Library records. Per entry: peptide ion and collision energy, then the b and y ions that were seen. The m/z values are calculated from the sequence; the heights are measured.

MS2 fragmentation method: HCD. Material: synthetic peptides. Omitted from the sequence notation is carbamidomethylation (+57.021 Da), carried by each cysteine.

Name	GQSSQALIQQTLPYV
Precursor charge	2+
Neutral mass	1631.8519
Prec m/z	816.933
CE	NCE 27
      m/z abundance       Ion
=============================
  186.087     0.025        b2
  273.119     0.019        b3
  281.150     0.119        y2
  378.202     1.000        y3
  488.210     0.024        b5
  491.286     0.072        y4
  559.247     0.037        b6
  592.334     0.017        y5
  672.331     0.093        b7
  720.393     0.028        y6
  785.415     0.116        b8
  848.451     0.042        y7
  913.474     0.041        b9
 1041.532     0.024       b10
 1142.580     0.059       b11
 1255.664     0.125       b12
//

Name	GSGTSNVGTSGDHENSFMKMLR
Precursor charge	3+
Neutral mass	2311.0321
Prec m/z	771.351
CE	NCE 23
      m/z abundance       Ion
=============================
  175.119     0.051        y1
  303.130     0.057        b4
  603.273     0.089        b7
  646.816     0.042    y10 2+
  732.840     0.046    y12 2+
  776.356     0.106    y13 2+
  826.880     0.113    y14 2+
  855.390     1.000    y15 2+
  904.925     0.243    y16 2+
  961.946     0.186    y17 2+
 1005.462     0.283    y18 2+
 1026.522     0.073        y8
 1055.986     0.067    y19 2+
 1084.497     0.088    y20 2+
//

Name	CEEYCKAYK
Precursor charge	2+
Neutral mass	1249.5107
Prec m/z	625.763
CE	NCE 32
      m/z abundance       Ion
=============================
  147.113     0.612        y1
  290.081     1.000        b2
  310.176     0.507        y2
  381.213     0.358        y3
  419.123     0.609        b3
  509.308     0.166        y4
  582.186     0.103        b4
  669.339     0.431        y5
  742.217     0.078        b5
  832.402     0.652        y6
  870.312     0.049        b6
  941.349     0.262        b7
  961.445     0.998        y7
 1090.487     0.144        y8
 1104.412     0.174        b8
//